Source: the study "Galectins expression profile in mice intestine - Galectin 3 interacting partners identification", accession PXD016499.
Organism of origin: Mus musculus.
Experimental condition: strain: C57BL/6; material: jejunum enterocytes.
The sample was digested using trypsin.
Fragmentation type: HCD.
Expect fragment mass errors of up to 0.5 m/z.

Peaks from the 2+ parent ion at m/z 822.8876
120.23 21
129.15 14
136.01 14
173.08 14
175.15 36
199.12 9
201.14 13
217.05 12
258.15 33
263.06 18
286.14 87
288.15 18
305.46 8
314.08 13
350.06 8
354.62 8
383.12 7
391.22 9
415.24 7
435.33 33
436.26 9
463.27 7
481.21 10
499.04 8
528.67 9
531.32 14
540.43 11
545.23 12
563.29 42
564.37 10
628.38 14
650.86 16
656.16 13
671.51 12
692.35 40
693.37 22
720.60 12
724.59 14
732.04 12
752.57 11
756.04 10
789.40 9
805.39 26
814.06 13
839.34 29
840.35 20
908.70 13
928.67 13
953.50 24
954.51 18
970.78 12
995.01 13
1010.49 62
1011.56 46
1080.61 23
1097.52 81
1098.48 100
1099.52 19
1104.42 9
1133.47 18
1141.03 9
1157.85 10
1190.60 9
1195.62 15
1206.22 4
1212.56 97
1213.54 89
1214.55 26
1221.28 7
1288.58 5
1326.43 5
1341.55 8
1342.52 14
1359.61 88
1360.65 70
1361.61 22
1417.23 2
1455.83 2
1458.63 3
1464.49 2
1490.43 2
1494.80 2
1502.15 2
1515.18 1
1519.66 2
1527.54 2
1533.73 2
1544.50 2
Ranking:
  DGIFDSGNFEQFLR (0.99)
Mods: none | Chemical formula: C74H105N19O24 | Error: +1.6 ppm | Bonds covered: 12 of 13 | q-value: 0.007 | From protein: Ribosomal protein eL22-like 1 (Rpl22l1, Q9D7S7) | Observed mass: 1643.761 Da | Cleavage: one end was not made by the enzyme
Ions assigned:
b2: 173.08
y1: 175.15
a3: 258.15
b3: 286.14
y2: 288.15
b4-H2O: 415.24
y3: 435.33
y3 isotope: 436.26
y9-H2O++: 540.43
y4-H2O: 545.23
y4: 563.29
y4 isotope: 564.37
y5: 692.35
y5 isotope: 693.37
parent-H2O++: 814.06
y6: 839.34
y7: 953.50
y7 isotope: 954.51
y8: 1010.49
y8 isotope: 1011.56
y9: 1097.52
y10: 1212.56
y10 isotope: 1213.54
y11: 1359.61
y11 isotope: 1360.65